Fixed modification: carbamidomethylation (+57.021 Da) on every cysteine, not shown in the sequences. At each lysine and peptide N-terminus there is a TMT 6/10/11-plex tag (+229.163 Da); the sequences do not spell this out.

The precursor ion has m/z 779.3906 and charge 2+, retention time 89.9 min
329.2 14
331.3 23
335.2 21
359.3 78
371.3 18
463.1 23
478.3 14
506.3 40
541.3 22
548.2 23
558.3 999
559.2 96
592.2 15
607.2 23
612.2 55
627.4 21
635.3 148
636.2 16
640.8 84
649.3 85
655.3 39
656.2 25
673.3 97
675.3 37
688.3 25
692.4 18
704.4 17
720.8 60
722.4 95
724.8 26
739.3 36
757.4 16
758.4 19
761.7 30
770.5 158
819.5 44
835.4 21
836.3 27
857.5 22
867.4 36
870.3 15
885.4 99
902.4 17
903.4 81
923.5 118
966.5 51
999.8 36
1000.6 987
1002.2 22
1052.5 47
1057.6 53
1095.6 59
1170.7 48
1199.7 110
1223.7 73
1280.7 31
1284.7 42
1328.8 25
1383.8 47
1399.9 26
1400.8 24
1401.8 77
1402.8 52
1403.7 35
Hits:
1) EFESYN[Deamidated]GINVR, 0.99
Mods: deamidation on N6 | Elemental formula: C66[13C]4H105N16[15N]O23 | Error: -0.5 ppm | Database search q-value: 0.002 | Protein: Vacuolar protein sorting 26 (Vps26) (PAPYR_9105, A0ABQ8U997) | Location: 118-128 | Residues the ladder does not order: none
Annotated peaks:
* 558.3 = y5
* 1000.6 = b6
* 770.5 = p-H2O++
* 635.3 = b3
* 923.5 = y8
* 1199.7 = y10
* 885.4 = b5
* 673.3 = y6
* 559.2 = y5 isotope
* 722.4 = b4
* 359.3 = b1
* 1057.6 = b7
* 1170.7 = b8
* 1383.8 = b10
* 1052.5 = y9
* 819.5 = y7-NH3
* 1284.7 = b9
* 506.3 = b2
* 867.4 = b5-H2O
* 331.3 = a1
* 857.5 = a5
* 541.3 = y5-NH3
* 704.4 = b4-H2O
* 636.2 = b3 isotope
* 478.3 = a2

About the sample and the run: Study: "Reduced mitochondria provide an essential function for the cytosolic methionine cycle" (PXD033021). In terms of species, the sample is from Paratrimastix pyriformis. Digestion: trypsin. Instrument: Orbitrap Fusion, CID. Low-resolution MS/MS; allow 0.5 m/z on fragment masses.